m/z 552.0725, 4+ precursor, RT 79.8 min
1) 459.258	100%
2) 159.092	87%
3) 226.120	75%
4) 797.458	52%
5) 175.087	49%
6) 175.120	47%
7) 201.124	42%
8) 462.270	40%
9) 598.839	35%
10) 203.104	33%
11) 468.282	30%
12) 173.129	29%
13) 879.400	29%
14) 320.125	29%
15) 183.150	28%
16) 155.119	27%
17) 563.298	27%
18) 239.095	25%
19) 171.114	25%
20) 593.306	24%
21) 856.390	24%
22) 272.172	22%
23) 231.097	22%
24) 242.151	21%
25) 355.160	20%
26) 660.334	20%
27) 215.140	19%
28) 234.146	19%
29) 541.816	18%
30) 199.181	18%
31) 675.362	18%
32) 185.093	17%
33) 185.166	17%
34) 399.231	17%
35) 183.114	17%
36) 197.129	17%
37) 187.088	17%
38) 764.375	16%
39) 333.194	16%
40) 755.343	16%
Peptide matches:
* KLFPHQIAFNVLPQIPQSK | 0.90
PTMs: none
Elemental formula: C105H165N27O25
Calculated monoisotopic mass: 2204.2470 Da
Error: +6.3 ppm
Explained intensity: 23%
Source protein: Aspartate-semialdehyde dehydrogenase (asd, Q1Q2L9)
Organism: Kuenenia stuttgartiensis
Residues whose order the peaks leave open: K1-A8, V11-L12, P13-I15, P16-Q17, S18-K19
Annotated peaks: y2 234.146 | y7^2 399.231 | y4 459.258 | b8^2 468.282 | b9^2 541.816 | b10^2 598.839 | y7 797.458

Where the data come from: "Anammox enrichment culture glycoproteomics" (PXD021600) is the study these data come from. The study's record names Candidatus Kuenenia stuttgartensis and Candidatus Brocadia sapporoensis. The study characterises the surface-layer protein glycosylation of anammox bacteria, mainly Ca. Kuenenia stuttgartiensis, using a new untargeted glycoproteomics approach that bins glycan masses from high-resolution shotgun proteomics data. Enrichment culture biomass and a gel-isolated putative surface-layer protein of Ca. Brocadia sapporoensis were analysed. Sample details: material: enrichment culture biomass. Protein digestion was performed with trypsin. Data were collected with HCD fragmentation on Q Exactive.